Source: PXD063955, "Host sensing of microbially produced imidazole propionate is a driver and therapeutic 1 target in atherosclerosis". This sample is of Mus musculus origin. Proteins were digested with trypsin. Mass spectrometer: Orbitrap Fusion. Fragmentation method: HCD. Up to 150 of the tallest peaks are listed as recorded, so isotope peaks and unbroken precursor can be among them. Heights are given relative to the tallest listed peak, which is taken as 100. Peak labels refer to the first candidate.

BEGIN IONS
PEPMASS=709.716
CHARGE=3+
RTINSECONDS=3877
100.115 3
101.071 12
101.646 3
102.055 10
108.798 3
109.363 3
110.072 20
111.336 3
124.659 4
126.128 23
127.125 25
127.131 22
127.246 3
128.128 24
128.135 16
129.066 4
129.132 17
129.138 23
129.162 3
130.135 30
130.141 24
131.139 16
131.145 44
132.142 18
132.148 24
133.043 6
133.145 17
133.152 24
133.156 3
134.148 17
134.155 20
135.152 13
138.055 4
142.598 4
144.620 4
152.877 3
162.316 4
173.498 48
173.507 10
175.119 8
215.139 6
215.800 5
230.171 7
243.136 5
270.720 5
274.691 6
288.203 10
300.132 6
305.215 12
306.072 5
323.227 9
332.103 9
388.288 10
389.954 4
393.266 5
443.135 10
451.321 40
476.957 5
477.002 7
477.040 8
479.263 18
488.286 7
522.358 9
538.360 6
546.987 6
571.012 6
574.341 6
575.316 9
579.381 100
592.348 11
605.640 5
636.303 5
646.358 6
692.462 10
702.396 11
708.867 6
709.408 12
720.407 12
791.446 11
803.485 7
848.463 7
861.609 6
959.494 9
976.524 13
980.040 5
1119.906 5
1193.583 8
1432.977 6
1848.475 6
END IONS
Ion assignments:
ion	m/z
y1 +K[TMTpro]	451.32
y2 +A	522.36
y3 +G	579.38
y4 +I	692.46
b2 +EI	243.14
b4 +VH	479.26
b5 +I	592.35
b6 +Q	720.41
b7 +A	791.45
b8 +G	848.46
b9 +Q	976.52
b11 +C[Carbamidomethyl]G	1193.58
b5-H2O	574.34
b6-H2O	702.40
b9-NH3	959.49
a1	102.06
a2	215.14
internal-AG	129.07
internal-GNQ	300.13
internal-C[Carbamidomethyl]GN	332.10
imm. Q	101.07
imm. H	110.07
imm. C(cam)	133.04
tag ion	305.22
reporter ion	126.13
reporter ion	127.13
reporter ion	127.13
reporter ion	128.13
reporter ion	128.14
reporter ion	129.13
reporter ion	129.14
reporter ion	130.14
reporter ion	130.14
reporter ion	131.14
reporter ion	131.15
reporter ion	132.14
reporter ion	132.15
reporter ion	133.15
reporter ion	133.15
reporter ion	133.16
reporter ion	134.15
reporter ion	134.16
reporter ion	135.15
Proposed peptide: EIVHIQAGQC[Carbamidomethyl]GNQIGAK[TMTpro]
Assignment confidence: about even
Alternative assignments: EIVHLQAGQC[Carbamidomethyl]GNQIGAK[TMTpro] - about even